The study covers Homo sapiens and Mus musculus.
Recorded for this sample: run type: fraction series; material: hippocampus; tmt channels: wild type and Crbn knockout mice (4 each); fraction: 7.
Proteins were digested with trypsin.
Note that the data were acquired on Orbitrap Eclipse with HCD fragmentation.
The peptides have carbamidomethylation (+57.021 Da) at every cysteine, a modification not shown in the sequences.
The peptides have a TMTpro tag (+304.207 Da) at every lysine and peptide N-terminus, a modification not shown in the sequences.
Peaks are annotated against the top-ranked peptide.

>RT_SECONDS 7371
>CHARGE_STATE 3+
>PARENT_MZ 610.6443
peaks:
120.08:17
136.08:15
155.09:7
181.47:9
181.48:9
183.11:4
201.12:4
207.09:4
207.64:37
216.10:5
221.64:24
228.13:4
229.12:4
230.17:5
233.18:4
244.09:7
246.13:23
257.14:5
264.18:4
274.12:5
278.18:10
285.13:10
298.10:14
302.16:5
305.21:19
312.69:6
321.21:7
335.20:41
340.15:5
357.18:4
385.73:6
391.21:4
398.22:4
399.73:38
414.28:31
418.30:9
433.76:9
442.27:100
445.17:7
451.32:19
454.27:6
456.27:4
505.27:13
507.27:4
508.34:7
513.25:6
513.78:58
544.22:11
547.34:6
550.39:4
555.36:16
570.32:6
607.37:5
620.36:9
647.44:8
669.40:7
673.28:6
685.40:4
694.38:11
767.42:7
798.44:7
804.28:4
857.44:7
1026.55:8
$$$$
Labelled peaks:
imm. F	120.08
int(NE-28)	216.10
b1(2+)	221.64
int(LN)	228.13
y2-18	229.12
int(NE)	244.09
int(CI-28)	246.13
int(FH-28)	257.14
int(CI)	274.12
b2(2+)	278.18
int(FH)	285.13
int(HC)	298.10
whole tag	305.21
b3(2+)	335.20
int(LNE)	357.18
b4-17(2+)	391.21
int(LFH)	398.22
b4(2+)	399.73
a1	414.28
b1	442.27
int(FHC)	445.17
b5(2+)	456.27
b6-17(2+)	505.27
int(DLFH)	513.25
b6(2+)	513.78
y4	544.22
b2	555.36
b7(2+)	570.32
b3	669.40
y5-18	673.28
b4	798.44
b6	1026.55
Best match: HLNEIDLFHCID [99%]
Elemental formula: C75[13C]7H125N19[15N]2O24S
Calculated monoisotopic mass: 1828.9103 Da
Share of listed intensity explained: 67%
Cleavages seen: 8 of 11
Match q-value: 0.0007
Neutral mass: 1828.911 Da
Peptide ends: one end was not made by the enzyme